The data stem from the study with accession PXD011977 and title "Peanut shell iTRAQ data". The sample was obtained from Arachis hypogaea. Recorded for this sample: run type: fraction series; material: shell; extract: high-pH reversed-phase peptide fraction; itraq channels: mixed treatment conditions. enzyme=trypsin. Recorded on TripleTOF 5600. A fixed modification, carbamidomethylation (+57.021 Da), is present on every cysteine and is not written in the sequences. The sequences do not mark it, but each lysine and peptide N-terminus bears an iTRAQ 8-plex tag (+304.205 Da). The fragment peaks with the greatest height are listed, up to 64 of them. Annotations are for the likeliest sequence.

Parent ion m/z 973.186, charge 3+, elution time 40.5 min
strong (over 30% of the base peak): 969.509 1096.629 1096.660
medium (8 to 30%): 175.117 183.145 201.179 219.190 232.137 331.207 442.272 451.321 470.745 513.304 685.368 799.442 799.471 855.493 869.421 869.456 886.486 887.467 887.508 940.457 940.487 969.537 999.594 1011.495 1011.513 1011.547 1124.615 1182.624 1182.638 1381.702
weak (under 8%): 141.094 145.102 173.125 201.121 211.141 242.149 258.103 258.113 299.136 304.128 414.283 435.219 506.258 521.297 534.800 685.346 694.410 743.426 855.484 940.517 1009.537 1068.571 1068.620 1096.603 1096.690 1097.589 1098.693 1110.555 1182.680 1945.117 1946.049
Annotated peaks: y1 = 451.32, y3 = 694.41, y6 = 1009.54, y7 = 1110.56, b2 = 521.30, b6 = 869.42, b7 = 940.46, b8 = 1011.51, b9 = 1124.62, b11 = 1381.70, a9 = 1096.60
Putative peptide: SEGSGFAALQEVVVETGEENEK
Assignment confidence: 90%
Lower-ranked matches: none
Mods: only the fixed ones; Chemical formula: C111[13C]14H201N31[15N]2O46; Calculated monoisotopic mass: 2916.4814 Da; Share of listed intensity explained: 14%; Bonds covered: 10 of 21; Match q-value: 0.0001; Protein: RanBD1 domain-containing protein (Ahy_A07g037366, A0A445CIJ3); Residues: 294-315; Neutral mass: 2916.536 Da